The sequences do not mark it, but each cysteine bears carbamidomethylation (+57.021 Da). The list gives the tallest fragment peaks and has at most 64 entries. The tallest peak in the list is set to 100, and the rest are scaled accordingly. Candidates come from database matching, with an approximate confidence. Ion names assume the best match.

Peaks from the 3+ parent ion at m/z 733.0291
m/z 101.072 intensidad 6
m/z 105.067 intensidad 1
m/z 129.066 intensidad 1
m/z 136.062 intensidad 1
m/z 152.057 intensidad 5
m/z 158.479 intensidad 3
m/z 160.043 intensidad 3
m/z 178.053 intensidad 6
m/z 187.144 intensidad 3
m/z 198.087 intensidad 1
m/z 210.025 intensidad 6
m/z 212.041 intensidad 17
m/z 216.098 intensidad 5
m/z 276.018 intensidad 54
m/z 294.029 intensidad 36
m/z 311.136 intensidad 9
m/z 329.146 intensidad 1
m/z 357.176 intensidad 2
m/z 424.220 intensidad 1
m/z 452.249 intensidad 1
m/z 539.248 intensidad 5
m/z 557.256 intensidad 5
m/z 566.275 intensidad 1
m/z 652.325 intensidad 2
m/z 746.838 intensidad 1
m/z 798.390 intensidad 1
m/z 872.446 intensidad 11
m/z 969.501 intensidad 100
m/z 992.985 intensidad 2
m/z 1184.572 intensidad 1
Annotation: 872.446 -> y7; 969.501 -> y8 +P; 1184.572 -> y10 +SQ; 329.146 -> b3 +EAQ; 557.256 -> b5 +LD; 798.390 -> b7 +IQ; 311.136 -> b3-H2O; 424.220 -> b4-H2O; 539.248 -> b5-H2O; 652.325 -> b6-H2O; 198.087 -> internal QS-H2O; 216.098 -> internal QS; 357.176 -> internal QLD; 101.072 -> imm. Q
Best match: EAQLDIQSQSQPPTEEQLR
Match confidence: good, 90%
Modifications: none
Chemical formula: C91H149N27O36
Share of listed intensity explained: 51%
Cleavages seen: 6 of 18
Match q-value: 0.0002
Measured neutral mass: 2196.065 Da
Residues the ladder does not order: E1-Q3, L4-D5, I6-Q7, S8-Q9, S10-Q11, P13-R19

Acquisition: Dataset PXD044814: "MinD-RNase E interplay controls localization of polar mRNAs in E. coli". The sample was prepared from Escherichia coli. Conditions of this sample: strain: chi1488 (minicell-producing); material: minicells (cell poles); extract: anti-GFP pull-down of MS2-GFP-bound RNA, on-bead tryptic digest. Enzymatic digestion was performed using trypsin. Measurements were performed with Q Exactive Plus as the instrument. Fragment m/z values are singly charged equivalents where a charge could be assigned, and as recorded otherwise.